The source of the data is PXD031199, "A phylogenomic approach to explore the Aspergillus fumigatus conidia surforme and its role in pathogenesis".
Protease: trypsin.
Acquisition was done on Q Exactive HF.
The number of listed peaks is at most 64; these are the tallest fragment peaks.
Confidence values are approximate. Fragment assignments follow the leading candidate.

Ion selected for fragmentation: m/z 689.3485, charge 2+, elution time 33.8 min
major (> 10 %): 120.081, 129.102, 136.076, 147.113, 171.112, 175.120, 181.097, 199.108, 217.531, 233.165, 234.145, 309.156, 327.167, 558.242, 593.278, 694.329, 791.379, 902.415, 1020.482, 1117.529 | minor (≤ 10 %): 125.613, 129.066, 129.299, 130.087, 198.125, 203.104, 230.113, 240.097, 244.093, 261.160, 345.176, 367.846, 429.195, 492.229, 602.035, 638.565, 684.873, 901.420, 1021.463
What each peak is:
147.113,y1
234.145,y2
492.229,y4
593.278,y5
694.329,y6
791.379,y7
1020.482,y9
1117.529,y10
261.160,b2
129.102,y1-H2O
130.087,y1-NH3
345.176,y3-H2O
901.420,y8-H2O
902.415,y8-NH3
233.165,a2
171.112,PT-CO internal
181.097,PT-H2O internal
199.108,PT internal
203.104,TT internal
230.113,TQ internal
309.156,PTQ-H2O internal
327.167,PTQ internal
429.195,PTTE internal
558.242,PTTEE internal
120.081,imm(F)
Top candidate: IFPTQPTTEESK
Reliability: high
Modifications: none
Formula: C61H96N14O22
Precursor mass error: +0.1 ppm
Explained intensity: 84%
Measured neutral mass: 1376.682 Da